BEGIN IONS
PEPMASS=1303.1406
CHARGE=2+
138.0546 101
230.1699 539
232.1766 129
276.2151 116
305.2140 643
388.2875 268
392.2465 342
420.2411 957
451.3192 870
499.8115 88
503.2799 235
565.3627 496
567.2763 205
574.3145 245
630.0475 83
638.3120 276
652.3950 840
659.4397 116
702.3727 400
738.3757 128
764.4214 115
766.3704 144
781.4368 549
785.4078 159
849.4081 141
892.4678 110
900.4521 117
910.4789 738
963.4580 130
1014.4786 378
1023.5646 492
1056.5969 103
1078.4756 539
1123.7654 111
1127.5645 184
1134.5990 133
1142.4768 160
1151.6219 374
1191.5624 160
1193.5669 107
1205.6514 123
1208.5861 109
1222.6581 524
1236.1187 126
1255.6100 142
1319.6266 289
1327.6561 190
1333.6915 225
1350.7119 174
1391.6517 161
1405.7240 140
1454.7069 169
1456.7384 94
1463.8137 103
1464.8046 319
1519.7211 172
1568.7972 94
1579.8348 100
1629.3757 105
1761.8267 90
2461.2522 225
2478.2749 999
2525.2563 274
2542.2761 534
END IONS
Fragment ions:
y1 +K(+304.21): 451.3192
y2 +N: 565.3627
y3 +S: 652.3950
y4 +E: 781.4368
y5 +E: 910.4789
y6 +I: 1023.5646
y7 +Q: 1151.6219
y8 +A: 1222.6581
y9 +Q: 1350.7119
y10 +L: 1463.8137
b1 +(+304.21)-D: 420.2411
b2 +M(+15.99): 567.2763
b3 +A: 638.3120
b4 +Q: 766.3704
b7 +M(+15.99)ND: 1142.4768
y5-H2O: 892.4678
y7-NH3: 1134.5990
y9-NH3: 1333.6915
b2-CH4SO: 503.2799
b3-CH4SO: 574.3145
b4-CH4SO: 702.3727
b5-CH4SO: 849.4081
b6-CH4SO: 963.4580
b7-CH4SO: 1078.4756
b8-CH4SO: 1191.5624
b9-CH4SO: 1319.6266
a1: 392.2465
a4: 738.3757
tag ion: 305.2140
Peptide: (+304.21)-DM(+15.99)AQM(+15.99)NDLQAQIEESNK(+304.21)
Confidence in the match: firm
Modifications: a TMTpro tag on the N-terminus, oxidation on M2, oxidation on M5 and a TMTpro tag on K17
Theoretical neutral mass: 2604.2657 Da
Mass error: +0.4 ppm
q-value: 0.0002
Source protein: Unconventional myosin-XVIIIa (Myo18a, Q9JMH9)
Protein positions: 1768-1784
Taxon: Mus musculus

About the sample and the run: The sample derives from Mus musculus. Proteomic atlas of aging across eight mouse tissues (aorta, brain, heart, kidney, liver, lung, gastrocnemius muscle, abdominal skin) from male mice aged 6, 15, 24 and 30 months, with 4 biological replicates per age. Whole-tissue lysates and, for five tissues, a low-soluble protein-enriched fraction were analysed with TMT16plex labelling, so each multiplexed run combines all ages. Conditions of this sample: strain: C57BL/6J; genotype: wild type; mixed in run: ages 6, 15, 24 and 30 months. The peptides come from proteins digested with trypsin. Data were collected on Orbitrap Fusion Lumos.